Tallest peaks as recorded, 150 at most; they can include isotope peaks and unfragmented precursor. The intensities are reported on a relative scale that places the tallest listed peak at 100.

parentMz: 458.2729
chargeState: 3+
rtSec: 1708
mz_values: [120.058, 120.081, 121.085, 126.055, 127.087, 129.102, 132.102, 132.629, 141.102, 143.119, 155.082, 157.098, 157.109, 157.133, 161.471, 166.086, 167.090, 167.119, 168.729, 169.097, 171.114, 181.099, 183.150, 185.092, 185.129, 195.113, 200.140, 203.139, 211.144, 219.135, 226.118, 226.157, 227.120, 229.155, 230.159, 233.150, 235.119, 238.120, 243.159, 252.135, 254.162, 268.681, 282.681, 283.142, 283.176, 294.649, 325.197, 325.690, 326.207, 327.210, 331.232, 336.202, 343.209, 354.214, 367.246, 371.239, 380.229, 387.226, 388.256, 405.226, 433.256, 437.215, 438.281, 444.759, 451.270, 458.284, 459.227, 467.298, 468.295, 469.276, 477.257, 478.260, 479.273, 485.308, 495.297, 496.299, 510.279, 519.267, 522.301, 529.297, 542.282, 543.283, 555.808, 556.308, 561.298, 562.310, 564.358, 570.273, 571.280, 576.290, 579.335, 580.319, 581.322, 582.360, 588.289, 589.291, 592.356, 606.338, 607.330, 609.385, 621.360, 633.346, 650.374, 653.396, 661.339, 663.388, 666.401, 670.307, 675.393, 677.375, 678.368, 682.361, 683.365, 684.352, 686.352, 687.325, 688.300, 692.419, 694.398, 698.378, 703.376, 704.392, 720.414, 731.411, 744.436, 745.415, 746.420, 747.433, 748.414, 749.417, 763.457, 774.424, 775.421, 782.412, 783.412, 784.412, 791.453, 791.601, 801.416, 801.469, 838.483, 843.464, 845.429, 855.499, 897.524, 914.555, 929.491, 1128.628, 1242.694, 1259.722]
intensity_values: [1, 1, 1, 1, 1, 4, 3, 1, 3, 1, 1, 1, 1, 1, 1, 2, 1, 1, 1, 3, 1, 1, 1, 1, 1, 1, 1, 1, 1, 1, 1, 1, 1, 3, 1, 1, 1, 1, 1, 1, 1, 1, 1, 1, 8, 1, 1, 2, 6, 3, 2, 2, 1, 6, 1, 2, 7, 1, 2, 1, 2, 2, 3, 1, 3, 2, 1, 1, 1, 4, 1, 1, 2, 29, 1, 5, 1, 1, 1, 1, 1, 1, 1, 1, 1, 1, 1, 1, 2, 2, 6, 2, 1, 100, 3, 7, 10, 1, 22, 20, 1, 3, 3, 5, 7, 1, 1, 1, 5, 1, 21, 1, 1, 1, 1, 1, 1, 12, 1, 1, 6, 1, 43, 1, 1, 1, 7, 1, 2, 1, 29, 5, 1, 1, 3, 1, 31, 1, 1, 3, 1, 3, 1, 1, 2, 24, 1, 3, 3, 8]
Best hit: LPRAPGQAPPGKAL [0.99]
PTMs: none
Chemical formula: C62H105N19O16
Share of listed intensity explained: 63%
Bonds covered: 13 of 13
Protein match: Putative ATP-dependent DNA helicase DDX11-like protein 8 (DDX11L8, A8MPP1)
Residues: 820-833
Neutral mass: 1371.797 Da
Residues whose order the peaks leave open: none
Peak identities: PG-CO internal at 127.087; y1 at 132.102; AP-CO internal at 141.102; PG internal at 155.082; PP-CO internal at 167.119; AP internal at 169.097; a2 at 183.150; y2-H2O at 185.129; PP internal at 195.113; KA internal at 200.140; y2 at 203.139; b2 at 211.144; APG internal at 226.118; APG internal+i at 227.120; y5(2+) at 243.159; PPG internal at 252.135; PR internal at 254.162; PGQ internal at 283.142; PGK internal at 283.176; PRA internal at 325.197; y3 at 331.232; PGKA internal at 354.214; b3 at 367.246; PPGK internal at 380.229; b8-H2O(2+) at 387.226; y4 at 388.256; b4 at 438.281; b9(2+) at 444.759; PRAPG internal at 479.273; y5 at 485.308; a6 at 564.358; y6 at 582.360; b6 at 592.356; PRAPGQ internal at 607.330; b13(2+) at 621.360; y7 at 653.396; a7 at 692.419; b7 at 720.414; a8 at 763.457; b8-NH3 at 774.424; b8-NH3+i at 775.421; b8 at 791.453; y9 at 838.483; y13-NH3 at 1242.694; y13 at 1259.722

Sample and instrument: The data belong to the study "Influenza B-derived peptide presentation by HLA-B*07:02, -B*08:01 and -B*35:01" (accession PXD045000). Sample: Homo sapiens. Conditions of this sample: strain: C1R.B*07:02; material: B-lymphoblastoid cells; genotype: transfected with HLA-B*07:02; treatment: uninfected; extract: HLA class I peptides immunopurified with W6/32 antibody; fraction: pool 2. Keep in mind that nobody digested this sample with a protease before measuring it. Instrument = Q Exactive.